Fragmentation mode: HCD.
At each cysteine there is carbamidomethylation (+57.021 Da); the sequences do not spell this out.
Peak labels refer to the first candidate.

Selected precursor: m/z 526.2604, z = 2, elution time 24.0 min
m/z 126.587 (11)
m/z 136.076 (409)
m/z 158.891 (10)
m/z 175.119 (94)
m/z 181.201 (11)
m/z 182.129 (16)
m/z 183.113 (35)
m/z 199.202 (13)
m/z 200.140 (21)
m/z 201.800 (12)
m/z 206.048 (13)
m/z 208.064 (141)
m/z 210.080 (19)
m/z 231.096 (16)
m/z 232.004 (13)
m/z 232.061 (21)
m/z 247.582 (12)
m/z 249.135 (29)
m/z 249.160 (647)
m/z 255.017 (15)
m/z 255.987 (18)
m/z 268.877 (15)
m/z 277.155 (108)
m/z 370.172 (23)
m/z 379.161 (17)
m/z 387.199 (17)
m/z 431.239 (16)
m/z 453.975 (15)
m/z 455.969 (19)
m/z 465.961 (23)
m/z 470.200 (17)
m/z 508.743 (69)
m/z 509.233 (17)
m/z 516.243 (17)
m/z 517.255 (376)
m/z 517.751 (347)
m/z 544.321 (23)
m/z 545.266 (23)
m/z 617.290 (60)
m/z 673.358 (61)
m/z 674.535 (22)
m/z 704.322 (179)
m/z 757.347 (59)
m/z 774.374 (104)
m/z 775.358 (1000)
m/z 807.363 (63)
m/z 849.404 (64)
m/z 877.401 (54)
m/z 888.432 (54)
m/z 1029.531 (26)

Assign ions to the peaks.
- y7, 775.358
- a2, 249.160
- immonium Y, 136.076
- precursor-18^2+, 517.255
- y6, 704.322
- b2, 277.155
- y5, 617.290
- y7-18, 757.347
- y3-17, 370.172
- y3, 387.199
- y4, 516.243
- y2, 231.096

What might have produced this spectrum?
YIASTQ[Deamidated]RPD, probable